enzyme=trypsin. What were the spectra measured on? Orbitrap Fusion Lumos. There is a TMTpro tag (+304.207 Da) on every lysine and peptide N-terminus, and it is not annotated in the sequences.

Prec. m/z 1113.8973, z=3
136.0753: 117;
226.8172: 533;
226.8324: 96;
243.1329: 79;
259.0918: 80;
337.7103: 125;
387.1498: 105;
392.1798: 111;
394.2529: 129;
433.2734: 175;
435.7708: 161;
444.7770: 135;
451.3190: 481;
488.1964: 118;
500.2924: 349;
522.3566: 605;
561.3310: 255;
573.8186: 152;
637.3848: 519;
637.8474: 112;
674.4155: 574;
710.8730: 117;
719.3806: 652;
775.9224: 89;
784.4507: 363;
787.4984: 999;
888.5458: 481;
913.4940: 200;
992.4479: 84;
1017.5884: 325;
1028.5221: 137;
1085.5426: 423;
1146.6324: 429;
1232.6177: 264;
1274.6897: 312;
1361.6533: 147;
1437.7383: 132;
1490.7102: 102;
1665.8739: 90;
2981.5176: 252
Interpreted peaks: y1 +K (451.3190), y2 +A (522.3566), y3 +D (637.3848), y4 +F (784.4507), y5 +E (913.4940), y6 +D (1028.5221), y7 +G (1085.5426), y8 +F (1232.6177), y9 +E (1361.6533), b1 +Q (433.2734), b2 +Q (561.3310), b3 +I (674.4155), b4 +L (787.4984), b5 +T (888.5458), b6 +E (1017.5884), b7 +E (1146.6324), b8 +Q (1274.6897), b11 +YLD (1665.8739), internal LE (243.1329), internal EE (259.0918), internal EEQ (387.1498), internal YLD (392.1798), internal TEEQ (488.1964), Y immonium (136.0753)
Possible sequences: {"QQILTEEQYLDALEEFGDEFDAK": 0.99}
Mods: only the fixed ones
Monoisotopic mass: 3338.6691 Da
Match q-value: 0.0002
Residues whose order the peaks leave open: Y9-D11, A12-E14